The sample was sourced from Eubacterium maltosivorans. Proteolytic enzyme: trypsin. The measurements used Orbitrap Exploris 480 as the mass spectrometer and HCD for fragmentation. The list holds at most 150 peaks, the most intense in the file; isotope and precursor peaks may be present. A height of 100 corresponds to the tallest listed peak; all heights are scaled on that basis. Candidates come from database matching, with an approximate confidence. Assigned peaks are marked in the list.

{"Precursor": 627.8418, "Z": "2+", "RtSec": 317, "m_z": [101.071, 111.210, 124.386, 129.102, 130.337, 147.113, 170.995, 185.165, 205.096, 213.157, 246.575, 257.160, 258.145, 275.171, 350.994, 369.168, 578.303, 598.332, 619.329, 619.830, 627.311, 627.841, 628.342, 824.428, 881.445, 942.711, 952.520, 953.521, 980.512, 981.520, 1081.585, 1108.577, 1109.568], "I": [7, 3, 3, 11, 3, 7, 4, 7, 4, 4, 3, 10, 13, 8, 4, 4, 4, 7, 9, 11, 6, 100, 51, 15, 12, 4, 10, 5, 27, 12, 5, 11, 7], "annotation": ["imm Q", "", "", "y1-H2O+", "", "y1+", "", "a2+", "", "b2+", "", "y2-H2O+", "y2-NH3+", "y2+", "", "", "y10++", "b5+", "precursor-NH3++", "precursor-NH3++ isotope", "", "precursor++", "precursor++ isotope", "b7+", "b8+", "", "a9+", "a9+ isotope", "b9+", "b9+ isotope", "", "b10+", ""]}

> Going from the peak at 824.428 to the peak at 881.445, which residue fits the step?
The gap is 57.017, which matches glycine (G), residue mass 57.021.

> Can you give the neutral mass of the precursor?
1253.669 Da, calculated as (m/z − 1.00728) × 2.

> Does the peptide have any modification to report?
No, there is none to report.

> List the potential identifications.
{"VIDRNPEGVQK": "99%"}

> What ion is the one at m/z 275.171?
It is y2+ at m/z 275.171: the last 2 residues (QK), charge 1+.

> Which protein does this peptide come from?
Patatin family protein (CPZ25_015930, A0A4P9CAU9), residues 253 to 263.